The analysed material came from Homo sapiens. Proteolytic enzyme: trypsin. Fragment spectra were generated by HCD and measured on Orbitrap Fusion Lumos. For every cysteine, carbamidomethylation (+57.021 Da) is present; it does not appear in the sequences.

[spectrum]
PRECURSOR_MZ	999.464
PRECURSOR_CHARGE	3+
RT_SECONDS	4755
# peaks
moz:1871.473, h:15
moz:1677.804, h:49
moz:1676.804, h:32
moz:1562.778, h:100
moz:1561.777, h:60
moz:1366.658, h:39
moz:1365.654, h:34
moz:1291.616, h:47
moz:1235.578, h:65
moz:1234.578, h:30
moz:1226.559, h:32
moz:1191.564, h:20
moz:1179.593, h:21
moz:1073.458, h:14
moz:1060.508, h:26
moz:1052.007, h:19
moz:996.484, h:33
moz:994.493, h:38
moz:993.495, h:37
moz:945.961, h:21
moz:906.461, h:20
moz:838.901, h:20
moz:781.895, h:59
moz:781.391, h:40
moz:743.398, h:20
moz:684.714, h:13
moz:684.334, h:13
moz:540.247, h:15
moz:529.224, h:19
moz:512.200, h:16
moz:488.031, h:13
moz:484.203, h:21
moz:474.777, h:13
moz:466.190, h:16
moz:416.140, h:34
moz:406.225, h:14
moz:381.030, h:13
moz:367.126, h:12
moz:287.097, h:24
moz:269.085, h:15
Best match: N(+0.98)GNELSDFQTNVDPVGESVSYSIHSTAK (prob. 50%); NGN(+0.98)ELSDFQTNVDPVGESVSYSIHSTAK (prob. 40%)
Protein: Tyrosine-protein phosphatase non-receptor type substrate 1 (SIRPA, P78324)
Location: 187-214
Species: Homo sapiens
Precursor neutral mass: 2995.370 Da
Fragment matches (best match):
  269.085 b3-H2O
  287.097 b3
  406.225 y4
  416.140 b4
  512.200 b5-NH3
  529.224 b5
  743.398 y7
  781.391 y15^2
  781.895 y15^2 M+1
  838.901 y16^2
  906.461 y8
  993.495 y9
  994.493 y9 M+1
  1179.593 y11
  1234.578 y23^2
  1291.616 y12-NH3
  1365.654 y13
  1366.658 y13 M+1
  1561.777 y15
  1562.778 y15 M+1
  1676.804 y16
  1677.804 y16 M+1